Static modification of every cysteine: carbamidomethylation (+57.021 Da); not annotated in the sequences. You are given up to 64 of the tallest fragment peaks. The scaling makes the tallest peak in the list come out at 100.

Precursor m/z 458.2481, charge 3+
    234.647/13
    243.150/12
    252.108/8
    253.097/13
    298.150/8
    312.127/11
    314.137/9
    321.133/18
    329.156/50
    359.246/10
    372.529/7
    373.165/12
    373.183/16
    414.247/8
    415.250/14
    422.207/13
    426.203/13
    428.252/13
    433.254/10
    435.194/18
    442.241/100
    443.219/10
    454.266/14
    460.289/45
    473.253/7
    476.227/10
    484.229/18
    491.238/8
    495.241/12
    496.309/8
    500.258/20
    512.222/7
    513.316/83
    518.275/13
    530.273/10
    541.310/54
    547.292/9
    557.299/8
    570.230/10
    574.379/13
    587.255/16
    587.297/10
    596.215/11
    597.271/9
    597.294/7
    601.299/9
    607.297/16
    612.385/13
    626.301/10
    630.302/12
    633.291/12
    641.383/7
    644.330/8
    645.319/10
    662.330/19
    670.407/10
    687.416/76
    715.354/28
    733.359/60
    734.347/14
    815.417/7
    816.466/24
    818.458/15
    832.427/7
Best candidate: RGDIVVAGSQWGK (99%)
Modified residues: none; Chemical formula: C60H97N19O18; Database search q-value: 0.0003
Peak labels: y4 at 518.28, y6 at 662.33, y7 at 733.36, y8 at 832.43, b3 at 329.16, b4 at 442.24, b5 at 541.31, y3-NH3 at 373.18, y4-H2O at 500.26, y5-H2O at 587.30, y7-H2O at 715.35, y8-NH3 at 815.42, b3-NH3 at 312.13, a4 at 414.25, a5 at 513.32

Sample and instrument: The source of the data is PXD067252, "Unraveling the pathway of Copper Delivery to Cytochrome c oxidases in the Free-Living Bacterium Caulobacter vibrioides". The sample analysed here came from Caulobacter vibrioides NA1000. Conditions of this sample: strain: NA1000; material: whole cells. Enzymatic digestion was performed using trypsin. Instrument | timsTOF Pro.